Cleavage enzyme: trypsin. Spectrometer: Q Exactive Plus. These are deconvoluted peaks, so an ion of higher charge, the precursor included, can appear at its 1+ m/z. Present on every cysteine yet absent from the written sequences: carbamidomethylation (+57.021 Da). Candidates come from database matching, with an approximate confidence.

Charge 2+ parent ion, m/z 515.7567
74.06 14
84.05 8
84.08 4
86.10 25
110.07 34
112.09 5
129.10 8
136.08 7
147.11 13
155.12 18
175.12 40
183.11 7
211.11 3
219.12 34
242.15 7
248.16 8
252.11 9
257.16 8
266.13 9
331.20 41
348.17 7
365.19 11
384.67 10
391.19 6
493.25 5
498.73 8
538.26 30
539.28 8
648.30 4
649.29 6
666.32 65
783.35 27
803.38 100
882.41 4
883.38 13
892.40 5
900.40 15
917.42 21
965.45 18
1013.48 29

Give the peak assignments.
175.12 y1, 391.19 y3, 538.26 y4, 666.32 y5, 803.38 y6, 917.42 y7, 365.19 b3, 493.25 b4, 649.29 y5-NH3, 900.40 y7-NH3, 211.11 b2-NH3, 348.17 b3-NH3, 252.11 int. NH, 266.13 int. HQ, 74.06 imm. T, 84.05 imm. Q-NH3, 86.10 imm. L/I, 110.07 imm. H, 112.09 imm. R-NH3

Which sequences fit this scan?
LNHQFTDR (confident, 99%)

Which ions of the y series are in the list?
y1, y3, y4, y5, y6 and y7.

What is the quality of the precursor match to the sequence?
m/z calculated: 515.7569. Resulting error: -0.3 ppm.

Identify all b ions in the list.
b3 and b4.